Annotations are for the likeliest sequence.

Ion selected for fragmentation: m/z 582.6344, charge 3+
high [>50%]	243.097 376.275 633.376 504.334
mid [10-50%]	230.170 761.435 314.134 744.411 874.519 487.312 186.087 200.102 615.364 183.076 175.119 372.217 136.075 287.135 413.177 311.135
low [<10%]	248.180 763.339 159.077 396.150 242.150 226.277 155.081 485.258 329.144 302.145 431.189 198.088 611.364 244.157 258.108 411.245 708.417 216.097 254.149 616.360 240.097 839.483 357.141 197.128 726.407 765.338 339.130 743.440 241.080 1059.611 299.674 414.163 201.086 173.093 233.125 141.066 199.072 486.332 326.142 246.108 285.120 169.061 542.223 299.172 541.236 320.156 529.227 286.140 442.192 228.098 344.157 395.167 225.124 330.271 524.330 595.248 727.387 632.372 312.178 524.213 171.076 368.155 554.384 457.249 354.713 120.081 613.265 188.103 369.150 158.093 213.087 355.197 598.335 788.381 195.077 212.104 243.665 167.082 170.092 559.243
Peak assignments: y1 (376.275), y2 (504.334), y3 (633.376), y4 (761.435), y5 (874.519), b2 (243.097), b3 (314.134), b4 (442.192), b5 (529.227), y2-17 (487.312), y2-17^2 (244.157), y3-18 (615.364), y4-17 (744.411), y4-18^2 (372.217), a3 (286.140), internal GT-18 (141.066), internal GQ-28 (158.093), internal GT (159.077), internal EA-28 (173.093), internal EA-18 (183.076), internal GQ (186.087), internal QS-28 (188.103), internal QS-18 (198.088), internal AQ (200.102), internal EA (201.086), internal QS (216.097), internal SGT-18 (228.098), internal QE-18 (240.097), internal QL (242.150), internal SGT (246.108), internal QE (258.108), internal AQS (287.135), internal GQL (299.172), internal EAQ-18 (311.135), internal EAQ (329.144), internal AQSG (344.157), cleaved tag (230.170)
Top candidate: [+42.0106]-AEAQSGTGQLQEQK[+229.1629]
Estimated probability: 0.99
Competing matches: none close
Modifications: acetylation on the N-terminus and a TMT 6/10/11-plex tag on K14
Theoretical neutral mass: 1744.8794 Da
Mass error: +1.1 ppm
Matched intensity: 68%
Backbone bonds with an ion: 9 of 13
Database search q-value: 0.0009
Protein match: AP-4 complex accessory subunit RUSC1 (RUSC1, Q9BVN2)
Residues: 471-484
Protein's organism: Homo sapiens
Neutral mass: 1744.881 Da
Residues the ladder does not order: A1-E2, G6-Q9

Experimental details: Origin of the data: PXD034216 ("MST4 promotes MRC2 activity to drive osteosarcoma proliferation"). Taxonomy: Homo sapiens. Protein cleavage by trypsin. The mass spectrometer used was Orbitrap Fusion, with HCD as the fragmentation method.